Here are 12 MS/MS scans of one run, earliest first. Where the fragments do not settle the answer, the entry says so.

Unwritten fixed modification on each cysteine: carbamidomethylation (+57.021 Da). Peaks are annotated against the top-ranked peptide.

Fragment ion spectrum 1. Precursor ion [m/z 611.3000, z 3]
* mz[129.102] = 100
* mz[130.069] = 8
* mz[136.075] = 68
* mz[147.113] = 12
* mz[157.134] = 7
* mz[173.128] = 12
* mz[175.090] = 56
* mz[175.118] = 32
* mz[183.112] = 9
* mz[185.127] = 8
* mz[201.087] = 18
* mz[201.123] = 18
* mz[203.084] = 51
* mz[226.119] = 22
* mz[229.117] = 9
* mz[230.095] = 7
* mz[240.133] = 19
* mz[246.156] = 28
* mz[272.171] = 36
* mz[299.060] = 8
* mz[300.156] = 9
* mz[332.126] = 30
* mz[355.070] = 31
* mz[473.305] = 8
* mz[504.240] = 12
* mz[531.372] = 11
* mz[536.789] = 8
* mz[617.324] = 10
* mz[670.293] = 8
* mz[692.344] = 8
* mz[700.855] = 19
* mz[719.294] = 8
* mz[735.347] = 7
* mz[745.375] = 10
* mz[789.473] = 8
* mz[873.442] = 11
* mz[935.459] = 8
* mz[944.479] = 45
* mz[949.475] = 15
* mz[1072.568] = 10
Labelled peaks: 175.118 (y1), 246.156 (y2), 504.240 (y4), 617.324 (y5), 745.375 (y6), 873.442 (y7), 944.479 (y8), 1072.568 (y9), 536.789 (y9²⁺), 700.855 (y12²⁺), 203.084 (b2), 332.126 (b3), 692.344 (y12-NH3²⁺), 175.090 (a2), 201.087 (AE internal), 201.123 (EV-CO internal), 229.117 (EV internal), 300.156 (AEV internal)
Best hit: MAEVEAQKAQQLEEAR via the M+1 peak, probability 0.45; else MAEVEAQ[Deamidated]KAQQLEEAR, probability 0.45
Deamidation and a 13C precursor both add about 1 Da.
Protein: Targeting protein for Xklp2 (TPX2, Q9ULW0)

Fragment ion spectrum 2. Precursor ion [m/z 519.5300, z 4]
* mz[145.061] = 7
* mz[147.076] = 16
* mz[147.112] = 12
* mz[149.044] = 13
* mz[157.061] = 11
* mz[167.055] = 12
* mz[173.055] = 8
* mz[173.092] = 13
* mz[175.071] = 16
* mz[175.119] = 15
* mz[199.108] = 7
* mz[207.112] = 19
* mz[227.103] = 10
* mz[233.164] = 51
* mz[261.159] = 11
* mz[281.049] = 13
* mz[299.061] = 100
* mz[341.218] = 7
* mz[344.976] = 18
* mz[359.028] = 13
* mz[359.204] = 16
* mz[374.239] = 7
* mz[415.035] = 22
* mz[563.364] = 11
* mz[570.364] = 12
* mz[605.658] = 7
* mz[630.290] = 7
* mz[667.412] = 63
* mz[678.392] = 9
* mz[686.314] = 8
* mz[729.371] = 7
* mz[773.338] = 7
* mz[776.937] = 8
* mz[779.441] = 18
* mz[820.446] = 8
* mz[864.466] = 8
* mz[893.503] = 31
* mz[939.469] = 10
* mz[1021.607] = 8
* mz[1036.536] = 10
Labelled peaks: 147.112 (y1), 374.239 (y3), 570.364 (y5), 667.412 (y6), 893.503 (y8), 1021.607 (y9), 864.466 (y16²⁺), 605.658 (y17³⁺), 261.159 (b2), 779.441 (y7-NH3), 233.164 (a2)
Best hit: LFSSSSN[Deamidated]TTKKPEPPVNLK, probability 0.75; else LFSSSSNTTKKPEPPVNLK via the M+1 peak, probability 0.15
Deamidation and a 13C precursor both add about 1 Da.
Protein: C-Jun-amino-terminal kinase-interacting protein 4 (SPAG9, O60271)

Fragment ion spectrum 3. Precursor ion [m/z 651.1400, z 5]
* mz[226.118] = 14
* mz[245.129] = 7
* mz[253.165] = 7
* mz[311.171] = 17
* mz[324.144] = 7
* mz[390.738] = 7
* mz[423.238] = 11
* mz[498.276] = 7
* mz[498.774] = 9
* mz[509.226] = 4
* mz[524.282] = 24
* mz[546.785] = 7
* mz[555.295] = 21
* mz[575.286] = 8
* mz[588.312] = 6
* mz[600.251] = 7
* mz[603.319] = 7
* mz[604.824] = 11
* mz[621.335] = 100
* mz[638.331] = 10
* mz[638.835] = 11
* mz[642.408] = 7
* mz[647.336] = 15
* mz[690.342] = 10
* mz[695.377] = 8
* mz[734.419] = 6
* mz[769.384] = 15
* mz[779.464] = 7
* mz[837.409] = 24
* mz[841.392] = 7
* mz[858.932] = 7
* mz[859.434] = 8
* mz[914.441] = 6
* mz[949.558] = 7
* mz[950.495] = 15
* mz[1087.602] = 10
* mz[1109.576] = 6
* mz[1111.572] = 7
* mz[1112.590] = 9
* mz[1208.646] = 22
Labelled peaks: 423.238 (y3), 524.282 (y4), 621.335 (y5), 311.171 (y5²⁺), 1208.646 (y10), 604.824 (y10²⁺), 858.932 (y14²⁺), 642.408 (b5), 779.464 (b6), 498.276 (b8²⁺), 1109.576 (b9), 555.295 (b9²⁺), 647.336 (b11²⁺), 603.319 (y5-H2O), 914.441 (y15-NH3²⁺), 253.165 (b2-NH3), 546.785 (b9-NH3²⁺), 638.331 (b11-H2O²⁺), 245.129 (PF internal), 324.144 (WH internal), 509.226 (GQWH internal), 588.312 (PFTNK internal), 498.774 (b8²⁺ M+1), 638.835 (b11-H2O²⁺ M+1), 859.434 (y14²⁺ M+1)
Best hit: IRKPFHTDNPSIQGQWHPFTNKPTTFR via the M+1 peak, probability 0.90
Modified residues: none | Protein: Large ribosomal subunit protein mL43 (MRPL43, Q8N983)

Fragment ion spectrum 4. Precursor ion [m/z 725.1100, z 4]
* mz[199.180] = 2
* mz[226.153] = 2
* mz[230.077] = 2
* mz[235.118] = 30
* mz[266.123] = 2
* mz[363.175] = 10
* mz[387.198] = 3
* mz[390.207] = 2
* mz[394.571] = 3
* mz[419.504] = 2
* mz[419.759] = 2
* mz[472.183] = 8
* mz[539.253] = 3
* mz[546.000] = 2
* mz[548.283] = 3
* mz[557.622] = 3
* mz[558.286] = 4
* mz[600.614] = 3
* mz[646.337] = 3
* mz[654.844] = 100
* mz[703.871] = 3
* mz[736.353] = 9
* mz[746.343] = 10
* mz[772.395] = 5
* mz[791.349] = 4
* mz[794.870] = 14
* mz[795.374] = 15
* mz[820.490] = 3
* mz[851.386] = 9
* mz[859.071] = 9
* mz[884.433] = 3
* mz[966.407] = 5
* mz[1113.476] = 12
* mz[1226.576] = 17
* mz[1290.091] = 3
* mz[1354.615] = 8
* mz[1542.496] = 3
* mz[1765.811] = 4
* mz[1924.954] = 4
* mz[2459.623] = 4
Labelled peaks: 390.207 (y3), 548.283 (y5), 736.353 (y7), 851.386 (y8), 966.407 (y9), 1113.476 (y10), 1226.576 (y11), 1354.615 (y12), 746.343 (y13²⁺), 794.870 (y14²⁺), 654.844 (b12²⁺), 557.622 (b15³⁺), 820.490 (b7-NH3), 646.337 (b12-NH3²⁺), 235.118 (PH internal), 266.123 (HQ internal), 363.175 (PHQ internal), 472.183 (PGMAD internal), 795.374 (y14²⁺ M+1)
Best hit: RRIPVSQPGMADPHQLFDDTSSAQSR via the M+1 peak, probability 0.90
Modified residues: none | Protein: Protein YIF1B (YIF1B, Q5BJH7)

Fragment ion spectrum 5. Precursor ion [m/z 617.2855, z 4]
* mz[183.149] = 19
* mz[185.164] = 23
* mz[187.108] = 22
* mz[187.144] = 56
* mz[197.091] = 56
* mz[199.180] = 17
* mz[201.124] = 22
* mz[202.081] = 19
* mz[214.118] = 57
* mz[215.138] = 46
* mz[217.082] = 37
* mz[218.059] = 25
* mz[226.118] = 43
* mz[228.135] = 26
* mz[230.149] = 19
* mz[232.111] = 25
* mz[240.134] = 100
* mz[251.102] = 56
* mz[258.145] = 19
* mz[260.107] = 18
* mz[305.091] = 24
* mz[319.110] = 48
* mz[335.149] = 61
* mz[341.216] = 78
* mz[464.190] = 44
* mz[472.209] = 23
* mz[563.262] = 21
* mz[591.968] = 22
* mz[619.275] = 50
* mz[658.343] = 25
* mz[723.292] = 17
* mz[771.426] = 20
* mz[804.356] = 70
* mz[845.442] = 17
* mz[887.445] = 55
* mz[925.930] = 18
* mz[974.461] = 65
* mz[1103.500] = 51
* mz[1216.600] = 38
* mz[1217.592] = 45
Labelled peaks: 335.149 (y2), 472.209 (y3), 619.275 (y4), 804.356 (y6), 974.461 (y8), 1103.500 (y9), 214.118 (b2), 197.091 (b2-NH3), 228.135 (GIG internal), 305.091 (SGC internal)
Best hit: VNSGCVMMENKLEGIGQFHCR, probability 0.90
Modified residues: only the fixed ones | Protein: Microtubule-actin cross-linking factor 1, isoforms 1/2/3/4/5 (MACF1, Q9UPN3)

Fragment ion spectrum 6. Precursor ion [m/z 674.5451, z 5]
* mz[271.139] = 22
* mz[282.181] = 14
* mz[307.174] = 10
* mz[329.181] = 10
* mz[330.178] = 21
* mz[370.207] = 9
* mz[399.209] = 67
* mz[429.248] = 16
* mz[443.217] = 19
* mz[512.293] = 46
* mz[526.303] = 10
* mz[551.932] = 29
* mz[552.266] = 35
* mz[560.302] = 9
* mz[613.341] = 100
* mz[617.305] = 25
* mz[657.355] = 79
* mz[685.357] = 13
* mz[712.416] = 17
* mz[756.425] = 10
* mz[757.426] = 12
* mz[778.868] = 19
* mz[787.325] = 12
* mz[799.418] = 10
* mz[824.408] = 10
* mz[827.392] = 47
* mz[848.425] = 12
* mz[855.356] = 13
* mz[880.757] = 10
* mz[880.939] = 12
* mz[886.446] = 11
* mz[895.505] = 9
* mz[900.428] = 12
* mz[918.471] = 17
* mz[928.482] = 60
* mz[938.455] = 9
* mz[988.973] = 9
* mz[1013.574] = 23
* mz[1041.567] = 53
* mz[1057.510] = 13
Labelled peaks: 399.209 (y3), 512.293 (y4), 613.341 (y5), 307.174 (y5²⁺), 712.416 (y6), 880.939 (y17²⁺), 938.455 (y18²⁺), 988.973 (y19²⁺), 1057.510 (y20²⁺), 824.408 (y23³⁺), 330.178 (b3), 429.248 (b4), 617.305 (b6), 886.446 (b26³⁺), 928.482 (b18-H2O²⁺), 271.139 (NVG internal), 282.181 (PIA internal), 526.303 (PIAML internal)
Best hit: SKNVGMPIAMLLHTDGAHERPGGDATVTISHR, probability 0.90
Modified residues: none | Protein: Bifunctional methylenetetrahydrofolate dehydrogenase/cyclohydrolase, mitochondrial (MTHFD2, P13995)

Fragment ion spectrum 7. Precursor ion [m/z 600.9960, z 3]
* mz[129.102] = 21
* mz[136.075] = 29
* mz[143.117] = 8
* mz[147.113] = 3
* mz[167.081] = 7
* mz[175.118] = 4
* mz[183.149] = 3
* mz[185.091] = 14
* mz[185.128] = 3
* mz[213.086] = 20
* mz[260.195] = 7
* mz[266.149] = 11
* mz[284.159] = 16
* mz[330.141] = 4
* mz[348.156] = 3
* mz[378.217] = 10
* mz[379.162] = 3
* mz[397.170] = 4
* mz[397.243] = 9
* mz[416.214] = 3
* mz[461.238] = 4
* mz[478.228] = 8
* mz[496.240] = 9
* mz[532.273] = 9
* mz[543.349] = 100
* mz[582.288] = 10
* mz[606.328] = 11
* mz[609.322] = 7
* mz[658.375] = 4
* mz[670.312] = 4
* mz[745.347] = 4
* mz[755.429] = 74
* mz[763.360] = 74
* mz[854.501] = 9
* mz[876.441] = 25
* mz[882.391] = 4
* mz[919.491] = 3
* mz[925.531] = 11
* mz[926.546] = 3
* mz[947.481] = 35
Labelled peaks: 147.113 (y1), 260.195 (y2), 543.349 (y5), 658.375 (y6), 755.429 (y7), 378.217 (y7²⁺), 854.501 (y8), 925.531 (y9), 416.214 (b4), 763.360 (b7), 876.441 (b8), 947.481 (b9), 129.102 (y1-H2O), 496.240 (b5-NH3), 582.288 (b6-H2O), 745.347 (b7-H2O), 919.491 (a9), 167.081 (PS-H2O internal), 185.091 (PS internal), 185.128 (IA internal), 213.086 (PD internal), 266.149 (PSV-H2O internal), 284.159 (PSV internal), 348.156 (PSY internal), 397.170 (PDPS internal), 397.243 (PSVL internal), 461.238 (PSYI internal), 532.273 (PSYIA internal), 609.322 (PDPSVL internal), 136.075 (imm Y)
Best hit: KSEAPSYIAVPDPSVLK, probability 0.99
Modified residues: none | Protein: Sex comb on midleg-like protein 2 (SCML2, Q9UQR0)

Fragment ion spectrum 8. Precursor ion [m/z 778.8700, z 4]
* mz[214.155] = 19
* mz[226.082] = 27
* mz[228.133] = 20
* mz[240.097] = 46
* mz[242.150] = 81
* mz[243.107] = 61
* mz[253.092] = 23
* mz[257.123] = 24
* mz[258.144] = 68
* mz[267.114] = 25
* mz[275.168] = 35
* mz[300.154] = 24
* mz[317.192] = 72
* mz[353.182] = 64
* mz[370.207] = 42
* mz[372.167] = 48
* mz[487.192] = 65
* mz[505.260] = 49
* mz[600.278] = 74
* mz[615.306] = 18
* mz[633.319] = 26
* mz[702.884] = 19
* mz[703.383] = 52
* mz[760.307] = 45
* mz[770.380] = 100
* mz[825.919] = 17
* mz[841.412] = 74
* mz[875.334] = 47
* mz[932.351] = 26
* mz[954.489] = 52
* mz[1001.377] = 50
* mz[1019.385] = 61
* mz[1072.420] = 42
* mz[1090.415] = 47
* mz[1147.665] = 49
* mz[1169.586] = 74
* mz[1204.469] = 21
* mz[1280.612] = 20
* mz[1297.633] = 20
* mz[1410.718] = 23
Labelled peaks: 275.168 (y2), 505.260 (y4), 633.319 (y5), 770.380 (y6), 841.412 (y7), 954.489 (y8), 1169.586 (y10), 1297.633 (y11), 1410.718 (y12), 372.167 (b3), 487.192 (b4), 600.278 (b5), 760.307 (b6), 875.334 (b7), 932.351 (b8), 1019.385 (b9), 1090.415 (b10), 1204.469 (b11), 258.144 (y2-NH3), 615.306 (y5-H2O), 1280.612 (y11-NH3), 1001.377 (b9-H2O), 1072.420 (b10-H2O), 214.155 (QL-CO internal), 242.150 (QL internal), 243.107 (NQ internal), 253.092 (HD internal), 257.123 (QQ internal), 370.207 (QLQ internal)
Best hit: AYHDLCDGSANQLQQLQSQLAHQTEQK via the M+1 peak, probability 0.90
Modified residues: only the fixed ones | Protein: Microtubule-actin cross-linking factor 1, isoforms 1/2/3/4/5 (MACF1, Q9UPN3)

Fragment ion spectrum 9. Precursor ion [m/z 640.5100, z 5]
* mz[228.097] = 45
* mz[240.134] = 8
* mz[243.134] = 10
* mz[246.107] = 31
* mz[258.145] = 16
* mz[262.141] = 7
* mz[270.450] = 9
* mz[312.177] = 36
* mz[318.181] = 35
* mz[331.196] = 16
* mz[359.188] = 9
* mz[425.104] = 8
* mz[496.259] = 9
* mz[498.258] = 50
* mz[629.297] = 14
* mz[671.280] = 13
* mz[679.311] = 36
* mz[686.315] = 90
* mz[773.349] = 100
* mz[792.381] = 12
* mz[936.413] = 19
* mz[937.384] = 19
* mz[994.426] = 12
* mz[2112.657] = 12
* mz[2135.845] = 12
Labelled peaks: 312.177 (y2), 498.258 (y3), 629.297 (y4), 686.315 (y5), 773.349 (y6), 936.413 (y7), 246.107 (b3), 359.188 (b4), 228.097 (b3-H2O), 331.196 (a4), 240.134 (EK-H2O internal), 243.134 (LE internal), 258.145 (EK internal), 318.181 (GIF internal), 671.280 (PVNMDN internal)
Best hit: TSGIFVKPVNMDNLEKETNSGYSGMWHR via the M+1 peak, probability 0.85
Modified residues: none | Protein: Exostosin-like 2 (EXTL2, Q9UBQ6)

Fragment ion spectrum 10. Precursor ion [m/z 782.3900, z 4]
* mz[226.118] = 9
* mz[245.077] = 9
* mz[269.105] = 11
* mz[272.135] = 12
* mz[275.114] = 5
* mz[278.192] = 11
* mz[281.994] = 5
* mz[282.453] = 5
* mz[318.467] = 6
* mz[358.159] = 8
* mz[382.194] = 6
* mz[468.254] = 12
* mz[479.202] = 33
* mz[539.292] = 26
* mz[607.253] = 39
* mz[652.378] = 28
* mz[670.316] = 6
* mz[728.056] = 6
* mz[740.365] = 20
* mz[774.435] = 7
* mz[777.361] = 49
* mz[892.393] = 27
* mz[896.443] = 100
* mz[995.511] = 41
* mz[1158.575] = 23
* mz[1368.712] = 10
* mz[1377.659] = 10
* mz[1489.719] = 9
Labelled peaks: 479.202 (y4), 607.253 (y5), 777.361 (y7), 892.393 (y8), 272.135 (b2), 468.254 (b4), 539.292 (b5), 652.378 (b6), 896.443 (b8), 995.511 (b9), 1158.575 (b10), 1368.712 (b12), 226.118 (b4-NH3²⁺), 245.077 (ED internal), 269.105 (HM internal), 358.159 (LED internal)
Best hit: RDPVALEDVYPIHMILEN[Deamidated]KDGIQGSCR, probability 0.85; else RDPVALEDVYPIHMILENKDGIQGSCR via the M+1 peak, probability 0.15
Deamidation and a 13C precursor both add about 1 Da.
Modified residues: deamidation on N18 | Protein: General transcription factor 3C polypeptide 1 (GTF3C1, Q12789)

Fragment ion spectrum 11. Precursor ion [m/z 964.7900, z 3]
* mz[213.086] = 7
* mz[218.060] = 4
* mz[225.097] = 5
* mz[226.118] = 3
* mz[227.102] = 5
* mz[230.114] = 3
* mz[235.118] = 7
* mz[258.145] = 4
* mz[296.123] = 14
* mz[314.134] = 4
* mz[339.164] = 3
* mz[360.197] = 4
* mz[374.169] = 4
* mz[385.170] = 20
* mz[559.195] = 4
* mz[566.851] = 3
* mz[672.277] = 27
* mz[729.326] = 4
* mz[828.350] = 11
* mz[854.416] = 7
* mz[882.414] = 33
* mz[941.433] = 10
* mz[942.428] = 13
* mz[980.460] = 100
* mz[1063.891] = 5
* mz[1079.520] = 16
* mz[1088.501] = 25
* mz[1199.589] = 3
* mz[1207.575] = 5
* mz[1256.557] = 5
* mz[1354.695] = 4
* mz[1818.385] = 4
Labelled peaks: 360.197 (y3), 980.460 (y8), 1079.520 (y9), 1207.575 (y10), 225.097 (b2), 559.195 (b5), 672.277 (b6), 385.170 (b7²⁺), 882.414 (b8), 854.416 (a8), 227.102 (PE internal), 230.114 (TQ internal), 374.169 (PEF internal)
Best hit: HSSSCLPLPEFVDNTQVPSYCLNAR via the M+1 peak, probability 0.90
Modified residues: only the fixed ones | Protein: TBC1 domain family member 24 (TBC1D24, Q9ULP9)

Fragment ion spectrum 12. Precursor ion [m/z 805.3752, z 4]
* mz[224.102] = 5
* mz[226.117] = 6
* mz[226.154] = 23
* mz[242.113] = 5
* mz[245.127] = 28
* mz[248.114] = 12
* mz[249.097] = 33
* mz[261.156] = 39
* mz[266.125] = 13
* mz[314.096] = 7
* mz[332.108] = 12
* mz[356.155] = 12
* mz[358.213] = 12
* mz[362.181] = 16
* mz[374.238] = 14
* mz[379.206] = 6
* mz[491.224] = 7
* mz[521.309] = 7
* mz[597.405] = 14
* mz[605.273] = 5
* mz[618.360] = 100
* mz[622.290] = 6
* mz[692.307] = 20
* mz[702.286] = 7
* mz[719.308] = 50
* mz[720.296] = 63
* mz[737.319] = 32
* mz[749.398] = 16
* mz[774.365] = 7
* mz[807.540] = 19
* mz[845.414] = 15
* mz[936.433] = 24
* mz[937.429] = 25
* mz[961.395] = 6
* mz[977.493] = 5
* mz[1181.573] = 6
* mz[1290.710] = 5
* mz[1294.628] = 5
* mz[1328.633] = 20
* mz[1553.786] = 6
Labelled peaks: 261.156 (y2), 374.238 (y3), 521.309 (y4), 618.360 (y5), 749.398 (y6), 1328.633 (y11), 1553.786 (y13), 266.125 (b2), 379.206 (b3), 622.290 (b5), 737.319 (b6), 248.114 (b2-H2O), 249.097 (b2-NH3), 362.181 (b3-NH3), 491.224 (b4-NH3), 605.273 (b5-NH3), 720.296 (b6-NH3), 961.395 (b9-NH3), 224.102 (PGS-H2O internal), 226.154 (PK internal), 242.113 (PGS internal), 245.127 (PF internal), 314.096 (DTD-H2O internal), 332.108 (DTD internal), 356.155 (PGSN internal), 358.213 (PFI internal), 692.307 (PKGYMD internal)
Best hit: QHLENDPGSNEDTDIPKGYMDLMPFINK, probability 0.90
Modified residues: none | Protein: Thioredoxin-like protein 1 (TXNL1, O43396)

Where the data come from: Sample: Homo sapiens. Conditions of this sample: material: cultured cells; fraction: HILIC fraction 13. Proteolytic enzyme: trypsin. Fragment ions were generated by HCD.